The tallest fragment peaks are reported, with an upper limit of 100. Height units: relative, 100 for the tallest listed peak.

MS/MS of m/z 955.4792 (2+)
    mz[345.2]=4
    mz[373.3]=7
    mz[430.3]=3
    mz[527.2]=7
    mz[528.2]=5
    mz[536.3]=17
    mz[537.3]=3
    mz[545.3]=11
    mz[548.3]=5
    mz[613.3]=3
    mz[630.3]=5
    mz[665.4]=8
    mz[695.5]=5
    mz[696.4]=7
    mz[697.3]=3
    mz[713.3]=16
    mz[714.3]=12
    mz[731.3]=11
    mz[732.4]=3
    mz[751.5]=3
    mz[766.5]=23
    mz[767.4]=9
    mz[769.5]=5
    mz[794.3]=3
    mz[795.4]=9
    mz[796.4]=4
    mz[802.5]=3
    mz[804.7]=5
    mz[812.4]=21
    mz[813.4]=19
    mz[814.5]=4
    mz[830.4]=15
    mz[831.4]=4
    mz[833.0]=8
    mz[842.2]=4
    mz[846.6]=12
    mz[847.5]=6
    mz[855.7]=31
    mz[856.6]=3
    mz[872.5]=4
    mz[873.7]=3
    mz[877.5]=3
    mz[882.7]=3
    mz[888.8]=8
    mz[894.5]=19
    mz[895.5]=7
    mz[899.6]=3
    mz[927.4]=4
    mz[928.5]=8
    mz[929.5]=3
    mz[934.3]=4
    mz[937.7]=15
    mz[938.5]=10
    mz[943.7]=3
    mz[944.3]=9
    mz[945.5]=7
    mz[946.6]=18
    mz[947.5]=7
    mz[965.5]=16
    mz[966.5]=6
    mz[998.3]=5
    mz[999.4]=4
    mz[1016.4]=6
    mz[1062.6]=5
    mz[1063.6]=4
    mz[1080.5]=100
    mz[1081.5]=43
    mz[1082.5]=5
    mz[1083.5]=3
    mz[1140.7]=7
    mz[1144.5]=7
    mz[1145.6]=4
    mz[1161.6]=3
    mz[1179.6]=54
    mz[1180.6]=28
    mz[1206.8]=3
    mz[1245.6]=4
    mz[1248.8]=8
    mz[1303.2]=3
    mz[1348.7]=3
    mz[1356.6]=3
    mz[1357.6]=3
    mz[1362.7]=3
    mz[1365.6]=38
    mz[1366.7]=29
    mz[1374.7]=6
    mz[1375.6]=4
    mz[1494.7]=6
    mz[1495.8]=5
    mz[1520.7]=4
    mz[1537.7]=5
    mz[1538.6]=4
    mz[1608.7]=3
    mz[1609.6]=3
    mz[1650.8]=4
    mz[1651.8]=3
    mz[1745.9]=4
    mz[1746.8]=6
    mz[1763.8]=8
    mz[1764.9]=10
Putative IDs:
1. TVTNEWVDAQTEYLIK (99%)
Modified residues: none; Calculated mass: 1908.9469 Da; Explained intensity: 74%; Backbone bonds with an ion: 14 of 15; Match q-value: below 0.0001; Neutral mass: 1908.944 Da
Peak labels: 373.3: y3; 527.2: b5-H2O; 536.3: y4; 537.3: y4 isotope; 545.3: b5; 665.4: y5; 713.3: b6-H2O; 731.3: b6; 732.4: b6 isotope; 766.5: y6; 767.4: y6 isotope; 802.5: a7; 812.4: b7-H2O; 830.4: b7; 831.4: b7 isotope; 846.6: y14-H2O 2+; 855.7: y14 2+; 877.5: y7-NH3; 894.5: y7; 895.5: y7 isotope; 927.4: b8-H2O; 928.5: b8-NH3; 929.5: b8-NH3 isotope; 945.5: b8; 946.6: precursor-H2O 2+; 965.5: y8; 966.5: y8 isotope; 1016.4: b9; 1080.5: y9; 1081.5: y9 isotope; 1144.5: b10; 1145.6: b10 isotope; 1161.6: y10-H2O; 1179.6: y10; 1180.6: y10 isotope; 1245.6: b11; 1348.7: y11-NH3; 1356.6: b12-H2O; 1357.6: b12-NH3; 1365.6: y11; 1366.7: y11 isotope; 1374.7: b12; 1375.6: b12 isotope; 1494.7: y12; 1495.8: y12 isotope; 1520.7: b13-NH3; 1537.7: b13; 1538.6: b13 isotope; 1608.7: y13; 1609.6: y13 isotope; 1650.8: b14; 1651.8: b14 isotope; 1745.9: b15-H2O; 1746.8: b15-NH3; 1763.8: b15; 1764.9: b15 isotope

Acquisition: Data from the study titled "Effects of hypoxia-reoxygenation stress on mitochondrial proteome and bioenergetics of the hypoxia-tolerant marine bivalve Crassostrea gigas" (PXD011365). Sample organism: Magallana gigas. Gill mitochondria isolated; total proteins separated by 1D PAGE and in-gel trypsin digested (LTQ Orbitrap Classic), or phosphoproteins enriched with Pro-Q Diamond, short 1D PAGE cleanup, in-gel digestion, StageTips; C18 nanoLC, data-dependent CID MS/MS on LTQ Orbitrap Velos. The proteins underwent trypsin digestion. Fragment m/z values are accurate only to about 0.5.